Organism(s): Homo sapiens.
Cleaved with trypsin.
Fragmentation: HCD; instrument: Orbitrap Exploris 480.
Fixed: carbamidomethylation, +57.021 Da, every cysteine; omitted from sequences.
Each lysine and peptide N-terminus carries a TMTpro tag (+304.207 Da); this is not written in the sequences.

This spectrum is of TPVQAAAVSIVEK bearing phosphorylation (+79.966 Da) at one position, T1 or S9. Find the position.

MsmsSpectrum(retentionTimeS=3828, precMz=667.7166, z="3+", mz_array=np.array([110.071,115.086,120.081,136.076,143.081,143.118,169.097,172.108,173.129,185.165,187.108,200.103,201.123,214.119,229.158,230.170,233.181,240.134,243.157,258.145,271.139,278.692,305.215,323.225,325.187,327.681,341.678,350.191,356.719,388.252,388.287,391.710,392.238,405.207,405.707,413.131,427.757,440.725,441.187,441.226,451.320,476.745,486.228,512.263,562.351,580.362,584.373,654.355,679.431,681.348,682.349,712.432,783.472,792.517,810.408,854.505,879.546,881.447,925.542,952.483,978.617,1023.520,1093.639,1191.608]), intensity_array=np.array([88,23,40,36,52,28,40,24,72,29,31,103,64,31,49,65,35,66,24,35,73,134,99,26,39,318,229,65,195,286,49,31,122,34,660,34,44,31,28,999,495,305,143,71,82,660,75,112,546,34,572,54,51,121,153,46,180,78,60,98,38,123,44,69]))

The location is T1: T[Phospho]PVQAAAVSIVEK. Agreement with b3+ at 682.349, b4+ at 810.408 and y5+ at 879.546 is found for T1 but not for S9.

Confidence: 0.99
Annotation:
115.086: int(AA-CO)
143.081: int(AA)
169.097: int(VS-H2O)
172.108: int(QA-CO)
173.129: int(SI-CO)
187.108: int(VS)
200.103: int(QA)
201.123: int(SI)
214.119: int(AAA)
240.134: int(AVS-H2O)
258.145: int(AVS)
271.139: int(QAA)
305.215: tag ion
325.187: int(PVQ)
388.252: y4-NH3++
451.320: y1+
486.228: b1+
562.351: y2-H2O+
580.362: y2+
584.373: b3-H3PO4+
654.355: a3+
679.431: y3+
682.349: b3+
712.432: b4-H3PO4+
783.472: b5-H3PO4+
792.517: y4+
810.408: b4+
854.505: b6-H3PO4+
879.546: y5+
881.447: b5+
925.542: b7-H3PO4+
952.483: b6+
978.617: y6+
1023.520: b7+
1191.608: b9-H2O+